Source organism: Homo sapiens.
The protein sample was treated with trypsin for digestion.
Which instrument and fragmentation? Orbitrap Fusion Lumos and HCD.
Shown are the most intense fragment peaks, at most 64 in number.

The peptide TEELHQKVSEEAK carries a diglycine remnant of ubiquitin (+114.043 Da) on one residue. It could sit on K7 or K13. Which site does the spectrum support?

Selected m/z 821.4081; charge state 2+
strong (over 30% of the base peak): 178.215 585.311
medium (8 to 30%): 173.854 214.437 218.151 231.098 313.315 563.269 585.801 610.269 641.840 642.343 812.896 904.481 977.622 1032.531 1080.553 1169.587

K7 bears the modification, and the peptide is TEELHQK(+114.04)VSEEAK. It is K7, and not K13, that fits y2 at 218.151 and y5 at 563.269.

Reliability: almost certain
Identified fragments:
mz,ion
218.151,y2
563.269,y5
904.481,y7
1032.531,y8
1169.587,y9
585.311,y9++
641.840,y10++
231.098,b2
812.896,precursor-NH3++
642.343,y10++ isotope